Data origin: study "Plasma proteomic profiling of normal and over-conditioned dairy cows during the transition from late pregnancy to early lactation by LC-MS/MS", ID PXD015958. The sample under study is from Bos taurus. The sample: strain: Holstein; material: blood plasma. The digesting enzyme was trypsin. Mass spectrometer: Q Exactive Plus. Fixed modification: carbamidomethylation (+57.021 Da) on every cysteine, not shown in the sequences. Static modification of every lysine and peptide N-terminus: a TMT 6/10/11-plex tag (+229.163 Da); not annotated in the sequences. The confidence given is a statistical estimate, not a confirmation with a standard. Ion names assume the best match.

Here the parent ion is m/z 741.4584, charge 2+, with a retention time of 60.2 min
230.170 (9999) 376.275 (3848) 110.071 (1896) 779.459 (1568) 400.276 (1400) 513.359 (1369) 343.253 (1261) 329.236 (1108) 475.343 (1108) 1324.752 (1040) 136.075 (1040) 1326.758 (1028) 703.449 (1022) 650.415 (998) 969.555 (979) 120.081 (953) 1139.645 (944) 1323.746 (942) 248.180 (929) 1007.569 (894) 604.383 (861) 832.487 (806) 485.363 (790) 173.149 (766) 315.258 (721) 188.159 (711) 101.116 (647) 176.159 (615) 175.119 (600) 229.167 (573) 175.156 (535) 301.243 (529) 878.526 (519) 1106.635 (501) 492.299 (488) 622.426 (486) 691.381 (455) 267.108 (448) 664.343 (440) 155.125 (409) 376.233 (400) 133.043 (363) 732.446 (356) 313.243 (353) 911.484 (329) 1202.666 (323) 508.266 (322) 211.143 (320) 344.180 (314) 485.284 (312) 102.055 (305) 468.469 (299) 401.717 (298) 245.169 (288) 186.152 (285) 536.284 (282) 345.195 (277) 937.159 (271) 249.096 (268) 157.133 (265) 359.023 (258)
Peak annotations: intact tag 230.170 | y1 376.275 | Imm-H 110.071 | b5 779.459 | b2 400.276 | b3 513.359 | b1 343.253 | y2 475.343 | y4 703.449 | b4 650.415 | y6 969.555 | y8 1139.645 | b7 1007.569 | y3 604.383 | y5 832.487 | a3 485.363 | a1 315.258 | b6 878.526 | b8 1106.635 | a4 622.426 | int. HE 267.108 | parent-H2O++ 732.446 | y6++ 485.284 | Imm-E 102.055 | int. HE-H2O 249.096
Proposed peptides:
1. IGLHEVEVK (confidence 99%)
Mass error: +0.2 ppm
Explained intensity: 64%
Bond coverage: 8 of 8
Protein match: Complement C3 (C3, Q2UVX4)
Observed mass: 1480.902 Da
Residues whose order the peaks leave open: none